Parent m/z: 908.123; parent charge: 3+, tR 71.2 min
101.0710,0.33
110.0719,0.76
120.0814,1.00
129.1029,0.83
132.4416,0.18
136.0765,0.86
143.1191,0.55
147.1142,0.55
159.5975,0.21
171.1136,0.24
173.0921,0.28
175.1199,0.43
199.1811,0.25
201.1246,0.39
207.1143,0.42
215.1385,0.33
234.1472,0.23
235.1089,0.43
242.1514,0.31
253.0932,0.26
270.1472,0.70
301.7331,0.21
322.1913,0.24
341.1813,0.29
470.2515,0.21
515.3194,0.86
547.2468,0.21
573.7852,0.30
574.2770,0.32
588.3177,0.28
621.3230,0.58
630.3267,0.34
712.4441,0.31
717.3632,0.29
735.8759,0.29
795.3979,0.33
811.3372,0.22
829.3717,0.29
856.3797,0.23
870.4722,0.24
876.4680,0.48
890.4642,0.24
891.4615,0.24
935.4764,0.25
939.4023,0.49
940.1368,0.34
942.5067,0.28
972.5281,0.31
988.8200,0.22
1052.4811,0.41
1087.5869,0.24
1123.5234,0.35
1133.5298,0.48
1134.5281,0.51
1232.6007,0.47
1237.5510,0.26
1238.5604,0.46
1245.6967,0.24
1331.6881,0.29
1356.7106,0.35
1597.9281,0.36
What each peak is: 110.0719 [Imm-H] | 621.3230 [b12-H2O^2+] | 939.4023 [y8] | 175.1199 [y1] | 1052.4811 [y9] | 1123.5234 [y10] | 630.3267 [b12^2+] | 573.7852 [b11^2+] | 1237.5510 [y11] | 322.1913 [b3]
Ranked matches: {"ALHDISGIDHSLILNALESTNSMDR": 0.90}
PTMs: none
Elemental formula: C114H188N34O41S
Theoretical neutral mass: 2721.3392 Da
Explained intensity: 18%
Bond coverage: 8 of 24
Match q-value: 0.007
Residues whose order the peaks leave open: A1-H3, D4-S11, E18-D24

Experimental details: The analysed material came from Saccharomyces cerevisiae. The sample: material: mitochondria; genotype: wild type; method: Orbitrap Exploris 480, DDA positive mode. Digestion was done with trypsin. Precursors were fragmented using HCD.